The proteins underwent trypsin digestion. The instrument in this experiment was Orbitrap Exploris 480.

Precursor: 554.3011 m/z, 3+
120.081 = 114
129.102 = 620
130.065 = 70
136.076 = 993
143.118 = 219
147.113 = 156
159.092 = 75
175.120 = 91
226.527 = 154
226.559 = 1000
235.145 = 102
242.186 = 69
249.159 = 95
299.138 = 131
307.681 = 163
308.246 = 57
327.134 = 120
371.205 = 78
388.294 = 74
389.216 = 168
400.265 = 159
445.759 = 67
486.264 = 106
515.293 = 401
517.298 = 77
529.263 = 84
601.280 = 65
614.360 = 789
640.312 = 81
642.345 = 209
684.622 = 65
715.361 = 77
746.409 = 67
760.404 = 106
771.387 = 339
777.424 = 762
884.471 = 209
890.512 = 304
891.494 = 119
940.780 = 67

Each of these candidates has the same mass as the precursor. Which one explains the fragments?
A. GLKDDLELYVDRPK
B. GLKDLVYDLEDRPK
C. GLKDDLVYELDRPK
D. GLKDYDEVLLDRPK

A. Tally of matched b and y ions: 13 for A, 3 for B, 6 for C and 3 for D.

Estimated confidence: secure, 99%
Interpreted peaks: imm(Y) at 136.076 | y5 at 614.360 | y6 at 777.424 | y1-18 at 129.102 | y4 at 515.293 | b7 at 771.387 | y7 at 890.512 | a2 at 143.118 | b6 at 642.345 | b8 at 884.471 | y6^2+ at 389.216 | y5^2+ at 307.681 | y3 at 400.265 | y1 at 147.113 | y6-17 at 760.404 | b5 at 529.263 | int. VDR at 371.205 | int. LK at 242.186 | y7^2+ at 445.759